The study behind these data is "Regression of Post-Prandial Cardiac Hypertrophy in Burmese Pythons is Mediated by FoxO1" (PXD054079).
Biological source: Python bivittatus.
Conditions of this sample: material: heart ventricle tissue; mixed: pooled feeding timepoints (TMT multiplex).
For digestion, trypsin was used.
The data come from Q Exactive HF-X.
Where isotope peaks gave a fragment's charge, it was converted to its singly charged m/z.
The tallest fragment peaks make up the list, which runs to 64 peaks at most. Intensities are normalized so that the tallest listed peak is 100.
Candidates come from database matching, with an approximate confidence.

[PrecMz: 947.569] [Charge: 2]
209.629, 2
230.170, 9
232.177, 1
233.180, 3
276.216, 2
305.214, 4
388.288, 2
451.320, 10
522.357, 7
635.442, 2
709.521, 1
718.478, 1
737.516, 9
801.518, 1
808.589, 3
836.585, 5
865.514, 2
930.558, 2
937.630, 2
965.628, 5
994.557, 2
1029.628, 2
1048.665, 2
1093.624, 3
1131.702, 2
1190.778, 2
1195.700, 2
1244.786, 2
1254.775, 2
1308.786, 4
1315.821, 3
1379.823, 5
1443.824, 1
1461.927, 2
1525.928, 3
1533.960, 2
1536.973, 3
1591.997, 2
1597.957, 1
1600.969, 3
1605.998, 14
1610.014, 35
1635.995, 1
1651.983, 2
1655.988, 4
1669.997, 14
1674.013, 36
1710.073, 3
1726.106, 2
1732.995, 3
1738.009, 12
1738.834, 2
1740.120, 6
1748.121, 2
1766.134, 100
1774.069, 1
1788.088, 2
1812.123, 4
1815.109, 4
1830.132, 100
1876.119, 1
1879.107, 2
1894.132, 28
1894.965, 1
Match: [TMTpro]-K[TMTpro]VEM[Oxidation]M[Oxidation]IAK[TMTpro] (fairly confident, 90%)
Modifications: a TMTpro tag on the N-terminus, a TMTpro tag on K1, oxidation on M4, oxidation on M5 and a TMTpro tag on K8; Formula: C65[13C]21H151N13[15N]6O22S2; Theoretical neutral mass: 1893.1249 Da; Intensity explained: 20%; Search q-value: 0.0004; Precursor neutral mass: 1893.123 Da; Order taken from the database: none
Marked peaks:
ion	m/z
y1	451.32
y2	522.36
y3	635.44
b1	737.52
b2	836.59
b3	965.63
b7	1443.82
y4-CH4SO	718.48
y5-CH4SO	865.51
y6-CH4SO	994.56
y7-CH4SO	1093.62
b4-CH4SO	1048.67
b5-CH4SO	1195.70
b6-CH4SO	1308.79
b7-CH4SO	1379.82
a1	709.52
a2	808.59
a3	937.63
prec	1894.13
intact tag	305.21